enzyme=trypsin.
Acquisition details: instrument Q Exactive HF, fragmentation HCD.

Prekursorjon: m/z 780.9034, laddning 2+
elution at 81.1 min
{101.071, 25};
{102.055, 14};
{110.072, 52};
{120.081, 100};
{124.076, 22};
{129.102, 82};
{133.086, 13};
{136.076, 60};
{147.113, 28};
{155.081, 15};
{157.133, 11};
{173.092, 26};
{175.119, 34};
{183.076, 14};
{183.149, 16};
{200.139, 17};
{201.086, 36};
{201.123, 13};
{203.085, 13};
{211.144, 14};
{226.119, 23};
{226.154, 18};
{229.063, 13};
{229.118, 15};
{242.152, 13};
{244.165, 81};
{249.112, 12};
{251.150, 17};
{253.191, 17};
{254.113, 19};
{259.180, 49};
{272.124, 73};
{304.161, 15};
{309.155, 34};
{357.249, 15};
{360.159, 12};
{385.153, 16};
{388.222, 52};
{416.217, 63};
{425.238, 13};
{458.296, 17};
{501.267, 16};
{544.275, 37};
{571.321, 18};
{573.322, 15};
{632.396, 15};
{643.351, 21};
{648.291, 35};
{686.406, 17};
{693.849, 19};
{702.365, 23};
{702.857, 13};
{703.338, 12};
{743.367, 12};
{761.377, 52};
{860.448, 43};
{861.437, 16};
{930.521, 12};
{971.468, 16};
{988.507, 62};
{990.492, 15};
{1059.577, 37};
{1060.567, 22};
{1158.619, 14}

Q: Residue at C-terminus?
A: K = lysine.

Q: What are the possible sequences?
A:
  EAAMVEMLLDTLPK (prob. 0.99)

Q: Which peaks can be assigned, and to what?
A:
* 102.055 = a1
* 129.102 = y1-H2O
* 147.113 = y1
* 173.092 = a2
* 183.076 = b2-H2O
* 201.086 = b2
* 226.154 = y2-H2O
* 244.165 = y2
* 254.113 = b3-H2O
* 272.124 = b3
* 357.249 = y3
* 360.159 = internal MVE
* 385.153 = b4-H2O
* 458.296 = y4
* 573.322 = y5
* 686.406 = y6
* 1059.577 = y9

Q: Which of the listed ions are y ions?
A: y1, y2, y3, y4, y5, y6 and y9.

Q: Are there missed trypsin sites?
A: None.

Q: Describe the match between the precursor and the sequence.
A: Theoretical m/z 780.9042; mass error -1.1 ppm.